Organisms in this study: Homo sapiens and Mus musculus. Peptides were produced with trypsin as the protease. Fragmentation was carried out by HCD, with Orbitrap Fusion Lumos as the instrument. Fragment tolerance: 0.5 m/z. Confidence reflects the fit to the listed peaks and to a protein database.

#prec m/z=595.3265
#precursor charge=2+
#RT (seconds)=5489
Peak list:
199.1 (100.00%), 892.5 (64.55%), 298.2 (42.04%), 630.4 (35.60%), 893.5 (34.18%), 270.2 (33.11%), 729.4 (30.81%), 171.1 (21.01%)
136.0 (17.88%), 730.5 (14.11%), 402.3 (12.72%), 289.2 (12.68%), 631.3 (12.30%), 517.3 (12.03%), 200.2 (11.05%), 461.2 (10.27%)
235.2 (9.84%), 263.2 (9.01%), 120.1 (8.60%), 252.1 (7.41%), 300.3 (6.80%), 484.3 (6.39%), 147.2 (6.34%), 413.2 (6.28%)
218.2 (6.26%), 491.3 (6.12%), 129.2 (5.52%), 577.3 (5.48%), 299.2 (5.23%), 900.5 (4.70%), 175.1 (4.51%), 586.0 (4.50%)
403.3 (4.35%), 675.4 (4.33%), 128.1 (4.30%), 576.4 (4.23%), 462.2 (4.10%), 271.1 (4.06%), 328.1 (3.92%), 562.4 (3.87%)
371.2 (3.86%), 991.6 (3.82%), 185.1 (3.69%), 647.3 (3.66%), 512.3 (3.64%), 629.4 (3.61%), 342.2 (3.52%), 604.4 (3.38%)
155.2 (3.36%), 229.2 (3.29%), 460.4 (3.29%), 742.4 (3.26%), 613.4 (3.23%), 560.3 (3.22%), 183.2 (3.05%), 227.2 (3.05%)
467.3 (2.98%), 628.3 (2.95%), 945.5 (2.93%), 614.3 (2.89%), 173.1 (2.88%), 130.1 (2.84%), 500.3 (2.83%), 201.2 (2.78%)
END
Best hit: (+26.02)-DGVYVLDLAAK (confidence 90%)
Modified residues: an acetaldehyde adduct on the N-terminus
Share of listed intensity explained: 73%
Cleavages seen: 9 of 10
Protein's organism: Homo sapiens
Explained peaks:
199.1	b2
892.5	y8
298.2	b3
630.4	y6
893.5	y8 13C
270.2	a3
729.4	y7
171.1	a2
136.0	Y immonium
730.5	y7 13C
402.3	y4
289.2	y3
631.3	y6 13C
517.3	y5
461.2	b4
147.2	y1
218.2	y2
129.2	y1-H2O
403.3	y4 13C
462.2	b4 13C
991.6	y9
613.4	y6-NH3
560.3	b5
500.3	y5-NH3